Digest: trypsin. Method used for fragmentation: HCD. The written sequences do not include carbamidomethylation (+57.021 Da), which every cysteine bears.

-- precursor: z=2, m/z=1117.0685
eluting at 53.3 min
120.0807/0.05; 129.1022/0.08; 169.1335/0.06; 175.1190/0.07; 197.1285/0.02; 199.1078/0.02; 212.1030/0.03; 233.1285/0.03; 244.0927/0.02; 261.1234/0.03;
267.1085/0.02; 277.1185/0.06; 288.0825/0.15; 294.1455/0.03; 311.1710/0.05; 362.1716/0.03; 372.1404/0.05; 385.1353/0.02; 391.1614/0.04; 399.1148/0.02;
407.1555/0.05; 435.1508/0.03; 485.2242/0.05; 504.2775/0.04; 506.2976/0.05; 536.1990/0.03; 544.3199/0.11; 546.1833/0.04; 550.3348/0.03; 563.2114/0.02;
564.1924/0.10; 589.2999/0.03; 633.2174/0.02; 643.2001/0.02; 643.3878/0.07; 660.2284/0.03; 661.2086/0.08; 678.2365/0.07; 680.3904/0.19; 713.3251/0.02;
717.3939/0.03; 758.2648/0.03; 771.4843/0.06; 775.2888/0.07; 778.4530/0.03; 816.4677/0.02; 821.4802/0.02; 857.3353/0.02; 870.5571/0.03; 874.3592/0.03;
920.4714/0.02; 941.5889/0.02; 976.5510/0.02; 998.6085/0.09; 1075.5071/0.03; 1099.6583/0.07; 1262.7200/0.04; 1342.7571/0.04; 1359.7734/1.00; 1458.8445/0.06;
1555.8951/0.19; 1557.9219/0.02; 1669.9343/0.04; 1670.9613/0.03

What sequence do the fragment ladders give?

Precursor neutral mass is 2232.122 Da (m/z 1117.0685, charge state 2+).

y ions read from the C-terminal end; the starting point is water plus a proton (19.018):
y1 175.1190: +156.1012 = R
y? 544.3199: +369.2009 = a gap (residues unknown)
y? 643.3878: +99.0679 = V
y? 771.4843: +128.0965 = K
y? 870.5571: +99.0728 = V
y? 941.5889: +71.0318 = A
y? 998.6085: +57.0196 = G
y? 1099.6583: +101.0498 = T
y? 1262.7200: +163.0617 = Y
y? 1359.7734: +97.0534 = P
y? 1458.8445: +99.0711 = V
y? 1555.8951: +97.0506 = P
y? 1669.9343: +114.0392 = N
Interval from the last y ion to the full peptide (MH+): 563.20 = a gap (residues unknown)

Stepping through the b ions from the N-terminus, beginning from a proton (1.007):
b? 288.0825: +287.0752 = a gap (residues unknown)
b? 435.1508: +147.0683 = F
b? 564.1924: +129.0416 = E
b? 678.2365: +114.0441 = N
b? 775.2888: +97.0523 = P
b? 874.3592: +99.0704 = V

What the steps support is (287.0752 Da)FENPVPYTGAVKV(369.2009 Da)R; they leave the rest open.

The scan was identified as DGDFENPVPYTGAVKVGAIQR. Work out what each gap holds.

The gap of 287.0752 is DGD, calculated 287.075.
The gap of 369.2009 is GAIQ, calculated 369.201.
Peptide mass: 2232.117 Da (calculated).

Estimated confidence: 99%
Ion assignments: 1359.7734: y13 | 1555.8951: y15 | 680.3904: y13²⁺ | 288.0825: b3 | 544.3199: y5 | 564.1924: b5 | 998.6085: y10 | 661.2086: b6-NH3 | 678.2365: b6 | 775.2888: b7 | 1099.6583: y11 | 175.1190: y1 | 643.3878: y6 | 169.1335: internal PV-CO | 771.4843: y7 | 1458.8445: y14 | 277.1185: internal FE | 120.0807: Imm-F | 311.1710: internal NPV | 407.1555: a4 | 546.1833: b5-H2O | 391.1614: internal FEN | 1342.7571: y13-NH3 | 1669.9343: y16 | 1262.7200: y12 | 758.2648: b7-NH3 | 435.1508: b4 | 212.1030: internal NP | 870.5571: y8 | 778.4530: y15²⁺ | 233.1285: internal PY-CO | 550.3348: y11²⁺ | 261.1234: internal PY | 589.2999: internal PYTGAV | 362.1716: internal PYT | 536.1990: a5 | 874.3592: b8 | 660.2284: b6-H2O | 857.3353: b8-NH3 | 941.5889: y9 | 197.1285: internal PV | 244.0927: internal EN